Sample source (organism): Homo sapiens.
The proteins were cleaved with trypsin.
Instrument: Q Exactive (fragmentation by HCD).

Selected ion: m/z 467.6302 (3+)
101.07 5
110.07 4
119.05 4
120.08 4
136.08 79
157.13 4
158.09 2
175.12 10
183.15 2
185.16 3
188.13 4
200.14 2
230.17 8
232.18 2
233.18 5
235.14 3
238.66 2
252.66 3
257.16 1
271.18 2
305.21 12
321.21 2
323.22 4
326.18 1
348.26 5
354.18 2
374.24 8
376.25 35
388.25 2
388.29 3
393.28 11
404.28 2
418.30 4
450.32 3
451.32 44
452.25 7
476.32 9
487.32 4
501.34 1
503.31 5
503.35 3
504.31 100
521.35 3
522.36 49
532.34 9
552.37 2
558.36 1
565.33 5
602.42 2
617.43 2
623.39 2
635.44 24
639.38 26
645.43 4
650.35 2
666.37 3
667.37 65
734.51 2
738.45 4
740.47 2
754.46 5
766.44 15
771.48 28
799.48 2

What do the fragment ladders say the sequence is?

The neutral mass is 1399.869 Da for the 3+ precursor at m/z 467.6302.

y ladder, read from the C-terminal end, beginning with water plus a proton (19.018):
y1 451.32: +432.30 = K(+304.21)
y2 522.36: +71.04 = A
y3 635.44: +113.08 = L/I
y4 734.51: +99.07 = V
How far from the last y ion to MH+? 666.37 = a stretch that the mass alone does not identify

b ions: N-terminus first, starting mass one proton (1.007):
b1 376.25: +375.24 = A with the terminal +304.21
b2 504.31: +128.06 = Q
b3 667.37: +163.06 = Y
b4 766.44: +99.07 = V
The gap from the last b ion to the whole peptide (MH+, less water) is 616.43, which corresponds to a stretch that the mass alone does not identify

The peptide that matches is (tmtpro)-AQYVLAK(tmtpro), with a calculated mass of 1399.868 Da. The mass differences alone cannot distinguish L from I.

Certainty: very high
Assignments:
101.07 Q immonium
136.08 Y immonium
305.21 whole tag
348.26 a1
376.25 b1
451.32 y1
476.32 a2
504.31 b2
522.36 y2
617.43 y3-H2O
635.44 y3
639.38 a3
650.35 b3-NH3
667.37 b3
734.51 y4
738.45 a4
766.44 b4